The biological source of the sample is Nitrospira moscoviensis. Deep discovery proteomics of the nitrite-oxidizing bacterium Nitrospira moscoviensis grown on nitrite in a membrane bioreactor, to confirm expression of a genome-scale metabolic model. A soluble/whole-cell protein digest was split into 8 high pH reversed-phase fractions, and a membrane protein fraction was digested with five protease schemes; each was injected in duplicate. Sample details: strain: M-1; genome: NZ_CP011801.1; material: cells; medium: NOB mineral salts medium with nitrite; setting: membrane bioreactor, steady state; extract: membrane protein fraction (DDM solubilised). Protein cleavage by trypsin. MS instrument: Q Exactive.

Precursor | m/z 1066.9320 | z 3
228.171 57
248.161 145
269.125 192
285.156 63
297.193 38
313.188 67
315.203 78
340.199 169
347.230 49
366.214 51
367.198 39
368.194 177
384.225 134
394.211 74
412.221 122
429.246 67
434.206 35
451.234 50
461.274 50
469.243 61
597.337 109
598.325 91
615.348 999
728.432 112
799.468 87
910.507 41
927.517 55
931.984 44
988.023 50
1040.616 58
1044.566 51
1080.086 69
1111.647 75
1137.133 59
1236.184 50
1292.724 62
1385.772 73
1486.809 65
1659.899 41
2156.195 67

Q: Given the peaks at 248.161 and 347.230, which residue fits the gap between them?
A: The distance between the peaks is 99.069, which fits the residue mass of valine (V), 99.068.

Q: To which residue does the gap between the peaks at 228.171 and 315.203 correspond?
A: Peak-to-peak difference 87.032; matches serine (S), residue mass 87.032.

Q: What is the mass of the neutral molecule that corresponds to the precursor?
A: The m/z less the proton mass (1.00728), all multiplied by 3, is 3197.774 Da.

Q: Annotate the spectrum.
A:
  228.17 b2
  248.16 y2
  269.13 int(PGN)
  297.19 b3-H2O
  313.19 int(ALQ)
  315.20 b3
  347.23 y3
  368.19 int(PGNV)
  384.23 int(ALQA)
  412.22 b4-NH3
  429.25 b4
  461.27 y4
  469.24 int(PGNVT)
  597.34 b6
  598.33 y6-NH3
  615.35 y6
  728.43 y7
  799.47 y8
  910.51 y9-NH3
  988.02 b18++
  1040.62 y10
  1044.57 b19++
  1080.09 b20++
  1111.65 y11
  1236.18 b23++
  1292.72 b24++
  1385.77 y26++
  2156.20 y20-H2O

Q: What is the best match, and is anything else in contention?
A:
1) KVSNPASLEVAGFRNQYLIALQALPGNVTK (confidence 99%)